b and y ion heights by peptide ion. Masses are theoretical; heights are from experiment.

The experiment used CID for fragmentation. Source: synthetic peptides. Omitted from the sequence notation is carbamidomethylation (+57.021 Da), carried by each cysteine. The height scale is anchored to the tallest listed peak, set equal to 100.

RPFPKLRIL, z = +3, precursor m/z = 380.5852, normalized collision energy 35
127.584 1 b2^2
132.102 2 y1
201.118 1 b3^2
201.147 1 y3^2
245.186 8 y2
249.645 1 b4^2
254.161 68 b2
257.689 7 y4^2
313.692 3 b5^2
321.737 6 y5^2
370.234 39 b6^2
370.263 39 y6^2
401.230 72 b3
401.287 72 y3
443.797 31 y7^2
448.285 9 b7^2
492.324 7 y8^2
498.282 2 b4
504.827 5 b8^2
514.371 100 y4
626.377 6 b5
642.466 14 y5
739.461 5 b6
739.519 5 y6
886.587 1 y7
983.640 1 y8

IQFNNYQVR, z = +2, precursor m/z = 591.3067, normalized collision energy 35
175.119 2 y1
242.150 25 b2
274.187 7 y2
340.180 1 y5^2
389.218 7 b3
397.201 1 y6^2
402.246 11 y3
470.735 3 y7^2
503.261 2 b4
534.765 13 y8^2
565.309 10 y4
617.304 2 b5
679.352 7 y5
780.367 3 b6
793.395 19 y6
908.426 2 b7
940.464 100 y7
1007.495 3 b8
1068.522 1 y8

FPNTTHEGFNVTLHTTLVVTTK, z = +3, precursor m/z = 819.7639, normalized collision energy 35
245.128 1 b2
248.160 3 y2
274.176 1 y5^2
330.718 1 y6^2
349.208 12 y3
359.171 3 b3
381.242 1 y7^2
414.188 2 b7^2
442.698 3 b8^2
448.277 9 y4
460.219 4 b4
500.295 31 y9^2
516.233 2 b9^2
547.345 12 y5
556.837 7 y10^2
561.267 4 b5
573.254 14 b10^2
607.361 10 y11^2
622.788 13 b11^2
656.895 10 y12^2
660.429 10 y6
673.312 10 b12^2
698.326 13 b6
713.917 10 y13^2
729.854 6 b13^2
761.477 32 y7
787.451 8 y14^2
798.384 28 b14^2
815.962 1 y15^2
827.368 9 b7
848.908 17 b15^2
862.524 63 y8
880.483 21 y16^2
884.390 5 b8
999.536 100 y18^2
999.583 100 y9
1031.458 6 b9
1055.042 32 b19^2
1112.667 22 y10
1145.501 6 b10
1155.608 1 y21^2
1213.715 20 y11
1244.569 10 b11
1312.783 4 y12
1345.617 5 b12
1426.826 1 y13
1458.701 17 b13
1595.760 1 b14
1630.916 1 y15
1759.959 1 y16

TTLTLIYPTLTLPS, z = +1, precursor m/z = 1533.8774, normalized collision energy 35
530.318 1 y5
631.366 4 y6
643.403 4 b6
728.419 22 y7
806.466 12 b7
891.482 22 y8
903.519 7 b8
1004.566 13 y9
1117.650 58 y10
1218.698 38 y11
1331.782 100 y12
1428.835 12 b13
1432.830 1 y13